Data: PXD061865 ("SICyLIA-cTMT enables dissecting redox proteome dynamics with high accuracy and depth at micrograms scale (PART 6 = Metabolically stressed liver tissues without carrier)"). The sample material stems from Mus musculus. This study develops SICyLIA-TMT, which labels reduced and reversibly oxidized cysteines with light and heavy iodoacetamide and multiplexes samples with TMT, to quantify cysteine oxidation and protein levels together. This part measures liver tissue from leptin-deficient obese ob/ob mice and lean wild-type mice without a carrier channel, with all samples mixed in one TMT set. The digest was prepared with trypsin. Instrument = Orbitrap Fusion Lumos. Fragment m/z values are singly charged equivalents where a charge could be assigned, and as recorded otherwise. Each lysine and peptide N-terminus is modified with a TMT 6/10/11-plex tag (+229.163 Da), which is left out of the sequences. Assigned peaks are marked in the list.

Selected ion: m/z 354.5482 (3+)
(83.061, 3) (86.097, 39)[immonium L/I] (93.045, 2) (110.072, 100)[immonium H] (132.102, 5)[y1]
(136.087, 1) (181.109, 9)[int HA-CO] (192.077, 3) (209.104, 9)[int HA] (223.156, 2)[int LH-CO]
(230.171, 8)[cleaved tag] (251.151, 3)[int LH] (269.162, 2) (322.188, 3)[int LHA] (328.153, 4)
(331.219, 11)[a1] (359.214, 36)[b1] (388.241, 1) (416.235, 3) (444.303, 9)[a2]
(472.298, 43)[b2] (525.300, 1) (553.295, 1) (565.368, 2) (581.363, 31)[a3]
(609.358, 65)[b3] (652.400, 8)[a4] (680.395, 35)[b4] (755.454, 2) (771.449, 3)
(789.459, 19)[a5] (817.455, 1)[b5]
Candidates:
#1 ELHAHLL [98%]
Molecular formula: C46[13C]4H81N12[15N]O12
Cleavages seen: 6 of 6
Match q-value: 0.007
Source protein: Carnitine O-palmitoyltransferase 2, mitochondrial (Cpt2, P52825)
Taxon: Mus musculus
Stretches of unproven order: none